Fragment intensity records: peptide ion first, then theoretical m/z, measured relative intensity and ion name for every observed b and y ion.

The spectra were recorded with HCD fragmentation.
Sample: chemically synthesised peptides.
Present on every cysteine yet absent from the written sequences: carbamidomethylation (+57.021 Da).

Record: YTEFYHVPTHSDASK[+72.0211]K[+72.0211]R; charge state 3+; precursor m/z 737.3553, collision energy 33
175.119   22 [y1],
265.118   12 [b2],
394.161   7 [b3],
536.773   18 [y8^2+],
635.823   26 [y10^2+],
662.383   11 [y4],
685.357   16 [y11^2+],
733.420   28 [y5],
753.887   10 [y12^2+],
841.352   8 [b6],
848.447   21 [y6],
908.952   11 [y14^2+],
935.479   55 [y7],
940.420   8 [b7],
973.474   9 [y15^2+],
1072.538   6 [y8],
1173.586   6 [y9],
1270.639   100 [y10],
1369.707   5 [y11]

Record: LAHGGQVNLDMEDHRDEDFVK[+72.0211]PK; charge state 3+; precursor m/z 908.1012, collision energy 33
147.113   18 [y1],
244.166   100 [y2],
322.187   41 [b3],
379.209   8 [b4],
436.230   5 [b5],
444.282   34 [y3],
564.289   14 [b6],
663.357   6 [b7],
671.841   37 [y10^2+],
690.419   13 [y5],
777.400   4 [b8],
859.396   12 [y13^2+],
890.484   10 [b9],
1005.511   8 [b10],
1016.943   5 [b18^2+],
1030.473   4 [y16^2+],
1090.477   9 [b19^2+],
1140.011   20 [b20^2+],
1172.547   11 [y19^2+],
1201.058   20 [y20^2+],
1240.069   5 [b21^2+],
1342.675   6 [y10],
1380.621   11 [b13]

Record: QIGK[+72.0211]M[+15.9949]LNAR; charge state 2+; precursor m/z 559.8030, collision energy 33
175.119   24 [y1],
242.150   12 [b2],
246.156   20 [y2],
299.171   17 [b3],
310.663   1 [y5^2+],
360.199   37 [y3],
410.721   11 [y6^2+],
439.232   6 [y7^2+],
473.283   52 [y4],
495.774   3 [y8^2+],
499.287   2 [b4],
620.318   76 [y5],
820.435   7 [y6],
877.456   100 [y7],
990.540   6 [y8]

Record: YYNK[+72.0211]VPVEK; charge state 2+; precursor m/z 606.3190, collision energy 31
147.113   14 [y1],
276.155   12 [y2],
321.150   1 [b4^2+],
327.134   15 [b2],
375.224   5 [y3],
386.234   3 [y6^2+],
441.177   4 [b3],
443.256   5 [y7^2+],
472.277   100 [y4],
524.787   1 [y8^2+],
571.345   22 [y5],
641.293   11 [b4],
740.361   4 [b5],
771.461   9 [y6],
885.504   41 [y7],
936.483   1 [b7],
1048.567   7 [y8],
1065.525   1 [b8]

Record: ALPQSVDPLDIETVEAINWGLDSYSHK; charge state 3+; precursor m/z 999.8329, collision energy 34
147.113   13 [y1],
185.128   13 [b2],
284.172   17 [y2],
371.204   24 [y3],
410.240   6 [b4],
534.267   13 [y4],
546.759   8 [y9^2+],
596.340   5 [b6],
603.781   8 [y10^2+],
621.299   41 [y5],
736.326   28 [y6],
849.410   19 [y7],
906.432   100 [y8],
1092.511   55 [y9],
1095.539   14 [y19^2+],
1144.066   6 [y20^2+],
1206.554   91 [y10],
1278.658   5 [b12],
1294.629   8 [y23^2+],
1319.638   39 [y11],
1390.675   33 [y12],
1519.718   33 [y13],
1618.786   11 [y14],
1719.834   10 [y15],
1848.876   10 [y16]

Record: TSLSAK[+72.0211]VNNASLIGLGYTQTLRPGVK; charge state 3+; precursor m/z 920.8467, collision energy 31
147.113   17 [y1],
152.105   1 [y3^2+],
189.087   59 [b2],
246.181   4 [y2],
302.171   28 [b3],
303.203   1 [y3],
389.203   27 [b4],
400.255   73 [y4],
437.237   3 [b8^2+],
449.777   1 [y8^2+],
460.240   24 [b5],
529.777   3 [b10^2+],
556.357   37 [y5],
573.293   7 [b11^2+],
581.833   5 [y10^2+],
610.343   18 [y11^2+],
629.836   1 [b12^2+],
660.356   17 [b6],
666.885   11 [y12^2+],
669.441   17 [y6],
686.378   18 [b13^2+],
695.396   26 [y13^2+],
751.938   24 [y14^2+],
759.425   9 [b7],
770.488   20 [y7],
771.430   1 [b15^2+],
808.480   11 [y15^2+],
851.996   21 [y16^2+],
873.468   1 [b8],
887.515   17 [y17^2+],
898.547   17 [y8],
944.536   22 [y18^2+],
987.511   3 [b9],
999.595   28 [y9],
1001.558   75 [y19^2+],
1051.092   80 [y20^2+],
1058.548   4 [b10],
1145.580   1 [b11],
1151.150   48 [y21^2+],
1162.658   19 [y10],
1186.668   38 [y22^2+],
1219.679   59 [y11],
1230.184   42 [y23^2+],
1258.664   1 [b12],
1286.726   6 [y24^2+],
1330.243   1 [y25^2+],
1332.763   13 [y12],
1371.748   6 [b13],
1389.785   100 [y13],
1502.869   40 [y14],
1541.853   1 [b15],
1615.953   7 [y15],
1702.985   18 [y16],
1774.022   1 [y17]

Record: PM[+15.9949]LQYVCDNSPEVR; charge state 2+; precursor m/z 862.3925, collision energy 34
175.119   46 [y1],
245.095   100 [b2],
274.187   33 [y2],
358.180   32 [b3],
403.230   4 [y3],
486.238   17 [b4],
500.283   21 [y4],
587.315   13 [y5],
649.301   7 [b5],
701.358   46 [y6],
816.385   16 [y7]

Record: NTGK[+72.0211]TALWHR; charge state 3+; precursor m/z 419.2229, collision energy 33
156.593   4 [y2^2+],
175.119   100 [y1],
216.098   9 [b2],
249.632   6 [y3^2+],
306.174   6 [y4^2+],
312.178   53 [y2],
341.693   7 [y5^2+],
392.217   9 [y6^2+],
492.275   8 [y7^2+],
498.257   84 [y3],
520.785   4 [y8^2+],
611.341   42 [y4],
682.378   35 [y5],
783.426   57 [y6],
983.542   3 [y7]

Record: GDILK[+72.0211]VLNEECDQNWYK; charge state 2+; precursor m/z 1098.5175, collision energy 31
147.113   7 [y1],
286.140   54 [b3],
310.176   46 [y2],
399.224   99 [b4],
496.255   5 [y3],
599.340   100 [b5],
610.298   14 [y4],
698.408   86 [b6],
738.357   35 [y5],
811.492   39 [b7],
925.535   8 [b8],
1597.695   16 [y12]